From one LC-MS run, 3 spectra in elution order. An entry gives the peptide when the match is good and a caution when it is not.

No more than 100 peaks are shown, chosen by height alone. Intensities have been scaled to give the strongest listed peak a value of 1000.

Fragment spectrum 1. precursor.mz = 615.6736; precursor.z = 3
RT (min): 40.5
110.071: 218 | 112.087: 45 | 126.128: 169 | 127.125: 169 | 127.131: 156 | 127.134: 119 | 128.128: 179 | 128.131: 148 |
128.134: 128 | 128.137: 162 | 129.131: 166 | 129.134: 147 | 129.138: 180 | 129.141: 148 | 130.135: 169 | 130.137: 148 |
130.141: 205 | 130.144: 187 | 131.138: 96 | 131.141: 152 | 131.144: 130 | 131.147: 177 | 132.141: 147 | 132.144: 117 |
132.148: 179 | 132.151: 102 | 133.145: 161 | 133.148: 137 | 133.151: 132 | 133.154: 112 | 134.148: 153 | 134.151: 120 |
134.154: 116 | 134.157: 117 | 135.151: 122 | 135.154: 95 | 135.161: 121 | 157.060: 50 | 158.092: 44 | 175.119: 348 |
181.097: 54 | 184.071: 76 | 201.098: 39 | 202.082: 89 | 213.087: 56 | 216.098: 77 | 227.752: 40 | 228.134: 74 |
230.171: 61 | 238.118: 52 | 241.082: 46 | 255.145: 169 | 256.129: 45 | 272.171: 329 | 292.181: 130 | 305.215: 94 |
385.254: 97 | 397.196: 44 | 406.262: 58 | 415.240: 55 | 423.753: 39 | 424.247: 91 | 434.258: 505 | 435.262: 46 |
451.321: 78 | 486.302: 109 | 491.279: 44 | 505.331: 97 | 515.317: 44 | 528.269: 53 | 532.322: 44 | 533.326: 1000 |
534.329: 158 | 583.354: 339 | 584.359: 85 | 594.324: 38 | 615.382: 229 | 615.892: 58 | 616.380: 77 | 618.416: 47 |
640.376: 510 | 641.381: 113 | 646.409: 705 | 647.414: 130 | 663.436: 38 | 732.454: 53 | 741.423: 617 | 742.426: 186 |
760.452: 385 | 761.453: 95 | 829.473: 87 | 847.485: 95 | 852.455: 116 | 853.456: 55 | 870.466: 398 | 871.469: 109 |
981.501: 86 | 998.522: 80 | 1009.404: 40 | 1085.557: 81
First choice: (+304.21)-EVLNSQETGPTLPR
P(correct): 0.99
Alternative assignments: nothing close
Formula: C73[13C]7H134N20[15N]2O27
Calculated mass: 1843.9964 Da
Precursor error: +1.4 ppm
Bond coverage: 13 of 13
Interpreted peaks: 175.119 [y1] | 272.171 [y2] | 385.254 [y3] | 486.302 [y4] | 583.354 [y5] | 292.181 [y5++] | 640.376 [y6] | 741.423 [y7] | 870.466 [y8] | 998.522 [y9] | 1085.557 [y10] | 434.258 [b1] | 533.326 [b2] | 646.409 [b3] | 760.452 [b4] | 847.485 [b5] | 158.092 [y1-NH3] | 255.145 [y2-NH3] | 852.455 [y8-H2O] | 981.501 [y9-NH3] | 515.317 [b2-H2O] | 829.473 [b5-H2O] | 406.262 [a1] | 505.331 [a2] | 618.416 [a3] | 732.454 [a4] | 184.071 [NS-H2O internal] | 202.082 [NS internal] | 216.098 [SQ internal] | 228.134 [LN internal] | 238.118 [TGP-H2O internal] | 256.129 [TGP internal] | 112.087 [imm(R-NH3)] | 305.215 [cleaved tag] | 126.128 [reporter] | 127.125 [reporter] | 127.131 [reporter] | 127.134 [reporter] | 128.128 [reporter] | 128.131 [reporter] | 128.134 [reporter] | 128.137 [reporter] | 129.131 [reporter] | 129.134 [reporter] | 129.138 [reporter] | 129.141 [reporter] | 130.135 [reporter] | 130.137 [reporter] | 130.141 [reporter] | 130.144 [reporter] | 131.138 [reporter] | 131.141 [reporter] | 131.144 [reporter] | 131.147 [reporter] | 132.141 [reporter] | 132.144 [reporter] | 132.148 [reporter] | 132.151 [reporter] | 133.145 [reporter] | 133.148 [reporter] | 133.151 [reporter] | 133.154 [reporter] | 134.148 [reporter] | 134.151 [reporter] | 134.154 [reporter] | 134.157 [reporter] | 135.151 [reporter] | 135.154 [reporter] | 135.161 [reporter] | 435.262 [b1 13C] | 534.329 [b2 13C] | 584.359 [y5 13C] | 641.381 [y6 13C] | 647.414 [b3 13C] | 742.426 [y7 13C] | 761.453 [b4 13C] | 853.456 [y8-H2O 13C] | 871.469 [y8 13C]

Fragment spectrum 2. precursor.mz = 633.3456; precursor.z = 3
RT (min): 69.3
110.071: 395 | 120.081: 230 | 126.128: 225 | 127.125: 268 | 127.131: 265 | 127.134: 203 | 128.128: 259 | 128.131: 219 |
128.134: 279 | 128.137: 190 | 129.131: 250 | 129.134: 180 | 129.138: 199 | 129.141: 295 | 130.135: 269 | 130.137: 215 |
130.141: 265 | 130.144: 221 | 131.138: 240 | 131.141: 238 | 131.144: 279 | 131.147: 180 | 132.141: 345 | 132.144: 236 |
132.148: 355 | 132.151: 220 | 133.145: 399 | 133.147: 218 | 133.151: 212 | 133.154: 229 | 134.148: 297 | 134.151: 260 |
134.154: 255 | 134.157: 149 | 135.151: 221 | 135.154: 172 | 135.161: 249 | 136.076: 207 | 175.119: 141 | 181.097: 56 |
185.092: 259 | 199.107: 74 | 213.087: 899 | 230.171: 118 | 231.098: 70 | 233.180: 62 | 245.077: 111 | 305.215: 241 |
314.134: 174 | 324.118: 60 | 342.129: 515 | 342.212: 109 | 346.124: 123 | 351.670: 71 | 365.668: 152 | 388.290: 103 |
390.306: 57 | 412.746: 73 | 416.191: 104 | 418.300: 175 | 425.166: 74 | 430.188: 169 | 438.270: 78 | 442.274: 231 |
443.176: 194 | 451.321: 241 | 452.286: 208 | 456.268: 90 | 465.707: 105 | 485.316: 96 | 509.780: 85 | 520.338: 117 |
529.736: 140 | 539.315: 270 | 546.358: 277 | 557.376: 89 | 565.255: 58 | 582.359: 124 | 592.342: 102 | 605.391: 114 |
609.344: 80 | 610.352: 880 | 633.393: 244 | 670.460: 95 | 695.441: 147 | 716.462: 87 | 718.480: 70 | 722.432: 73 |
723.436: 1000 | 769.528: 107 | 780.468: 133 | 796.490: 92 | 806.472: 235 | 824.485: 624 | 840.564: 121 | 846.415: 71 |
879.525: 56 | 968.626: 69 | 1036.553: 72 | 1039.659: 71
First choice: (+304.21)-HC(+47.98)HEAQAVLGVLLR
P(correct): 0.90
Alternative assignments: nothing close
Formula: C75[13C]7H137N23[15N]2O24S
Calculated mass: 1897.0165 Da
Precursor error: -0.8 ppm
Bond coverage: 9 of 13
Interpreted peaks: 175.119 [y1] | 557.376 [y5] | 670.460 [y6] | 769.528 [y7] | 840.564 [y8] | 968.626 [y9] | 1039.659 [y10] | 520.338 [y10++] | 442.274 [b1] | 365.668 [b3++] | 430.188 [b4++] | 465.707 [b5++] | 529.736 [b6++] | 565.255 [b7++] | 110.071 [imm(H)] | 305.215 [cleaved tag] | 126.128 [reporter] | 127.125 [reporter] | 127.131 [reporter] | 127.134 [reporter] | 128.128 [reporter] | 128.131 [reporter] | 128.134 [reporter] | 128.137 [reporter] | 129.131 [reporter] | 129.134 [reporter] | 129.138 [reporter] | 129.141 [reporter] | 130.135 [reporter] | 130.137 [reporter] | 130.141 [reporter] | 130.144 [reporter] | 131.138 [reporter] | 131.141 [reporter] | 131.144 [reporter] | 131.147 [reporter] | 132.141 [reporter] | 132.144 [reporter] | 132.148 [reporter] | 132.151 [reporter] | 133.145 [reporter] | 133.147 [reporter] | 133.151 [reporter] | 133.154 [reporter] | 134.148 [reporter] | 134.151 [reporter] | 134.154 [reporter] | 134.157 [reporter] | 135.151 [reporter] | 135.154 [reporter] | 135.161 [reporter]

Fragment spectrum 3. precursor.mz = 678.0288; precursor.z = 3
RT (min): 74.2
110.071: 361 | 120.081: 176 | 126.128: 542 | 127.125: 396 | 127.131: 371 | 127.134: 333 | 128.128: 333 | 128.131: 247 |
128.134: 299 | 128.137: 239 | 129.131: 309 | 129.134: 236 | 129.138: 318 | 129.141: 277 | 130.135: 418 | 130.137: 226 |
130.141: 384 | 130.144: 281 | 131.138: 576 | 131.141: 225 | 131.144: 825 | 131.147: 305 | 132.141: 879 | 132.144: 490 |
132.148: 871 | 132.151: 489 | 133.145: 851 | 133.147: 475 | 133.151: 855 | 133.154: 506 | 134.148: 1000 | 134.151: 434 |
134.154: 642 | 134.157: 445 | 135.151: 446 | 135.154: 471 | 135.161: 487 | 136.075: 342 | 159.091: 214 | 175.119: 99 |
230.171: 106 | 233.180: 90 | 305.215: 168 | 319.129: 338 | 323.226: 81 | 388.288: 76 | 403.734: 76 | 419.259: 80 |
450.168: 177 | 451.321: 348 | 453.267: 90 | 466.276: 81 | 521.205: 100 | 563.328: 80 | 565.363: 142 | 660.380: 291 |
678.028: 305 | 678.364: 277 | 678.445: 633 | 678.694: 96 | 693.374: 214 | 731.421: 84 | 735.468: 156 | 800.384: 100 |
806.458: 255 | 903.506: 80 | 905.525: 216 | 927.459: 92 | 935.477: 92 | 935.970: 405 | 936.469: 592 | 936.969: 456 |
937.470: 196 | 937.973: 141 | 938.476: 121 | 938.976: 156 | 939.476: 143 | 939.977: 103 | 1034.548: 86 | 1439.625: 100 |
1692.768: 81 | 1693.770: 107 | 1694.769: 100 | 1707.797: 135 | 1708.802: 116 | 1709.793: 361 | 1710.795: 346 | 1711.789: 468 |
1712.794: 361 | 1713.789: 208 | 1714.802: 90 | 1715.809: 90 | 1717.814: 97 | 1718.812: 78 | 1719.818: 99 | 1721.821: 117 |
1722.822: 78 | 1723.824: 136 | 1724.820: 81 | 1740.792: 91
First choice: (+304.21)-NTMAYIGFVEEK(+304.21) and a sodium ion in place of a proton (+21.982 Da), position not fixed by the fragments
P(correct): 0.70
Alternative assignments: nothing close
Interpreted peaks: 451.321 [y1] | 1034.548 [y6] | 419.259 [b1] | 678.028 [parent+++] | 120.081 [imm(F)] | 136.075 [imm(Y)] | 305.215 [cleaved tag] | 126.128 [reporter] | 127.125 [reporter] | 127.131 [reporter] | 127.134 [reporter] | 128.128 [reporter] | 128.131 [reporter] | 128.134 [reporter] | 128.137 [reporter] | 129.131 [reporter] | 129.134 [reporter] | 129.138 [reporter] | 129.141 [reporter] | 130.135 [reporter] | 130.137 [reporter] | 130.141 [reporter] | 130.144 [reporter] | 131.138 [reporter] | 131.141 [reporter] | 131.144 [reporter] | 131.147 [reporter] | 132.141 [reporter] | 132.144 [reporter] | 132.148 [reporter] | 132.151 [reporter] | 133.145 [reporter] | 133.147 [reporter] | 133.151 [reporter] | 133.154 [reporter] | 134.148 [reporter] | 134.151 [reporter] | 134.154 [reporter] | 134.157 [reporter] | 135.151 [reporter] | 135.154 [reporter] | 135.161 [reporter] | 678.364 [parent+++ 13C] | 678.694 [parent+++ 13C2]

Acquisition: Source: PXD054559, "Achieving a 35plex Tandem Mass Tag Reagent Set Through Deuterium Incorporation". Organism of origin: Homo sapiens. The sample: material: cells. The digestion used trypsin. Precursor fragmentation: HCD.